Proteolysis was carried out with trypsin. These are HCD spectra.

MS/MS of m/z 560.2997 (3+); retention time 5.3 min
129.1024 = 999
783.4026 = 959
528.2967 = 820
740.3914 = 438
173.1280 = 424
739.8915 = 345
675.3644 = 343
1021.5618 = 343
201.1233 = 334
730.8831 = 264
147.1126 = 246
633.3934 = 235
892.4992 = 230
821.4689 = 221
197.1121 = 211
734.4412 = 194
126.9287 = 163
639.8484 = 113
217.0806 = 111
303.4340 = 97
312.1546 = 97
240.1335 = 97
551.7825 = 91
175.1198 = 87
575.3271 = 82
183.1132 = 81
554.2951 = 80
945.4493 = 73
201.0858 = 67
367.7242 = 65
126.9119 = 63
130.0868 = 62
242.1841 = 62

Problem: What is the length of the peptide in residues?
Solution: 16 residues long.

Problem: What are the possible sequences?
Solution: LSEAEKEASTGSTLKK
Confidence: 99%

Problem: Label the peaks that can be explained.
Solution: 147.1126 is y1; 633.3934 is y6; 734.4412 is y7; 367.7242 is y7++; 821.4689 is y8; 1021.5618 is y10; 575.3271 is y11++; 639.8484 is y12++; 675.3644 is y13++; 739.8915 is y14++; 783.4026 is y15++; 201.1233 is b2; 945.4493 is b9; 129.1024 is y1-H2O; 130.0868 is y1-NH3; 730.8831 is y14-H2O++; 183.1132 is b2-H2O; 312.1546 is b3-H2O; 173.1280 is a2; 554.2951 is precursor-H2O+++; 201.0858 is internal EA; 217.0806 is internal SE; 242.1841 is internal LK; 740.3914 is y14++ 13C

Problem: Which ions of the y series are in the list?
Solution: y1, y6, y7, y8, y10, y11, y12, y13, y14 and y15.

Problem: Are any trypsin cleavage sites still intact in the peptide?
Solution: 2 skipped, after K6 and K15.

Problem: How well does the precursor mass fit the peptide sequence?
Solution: By calculation the m/z is 560.3001, which means an error of -0.7 ppm.

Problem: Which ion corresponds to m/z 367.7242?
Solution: m/z 367.7242 is identified as y7++, representing the last 7 residues (TGSTLKK), charge 2+.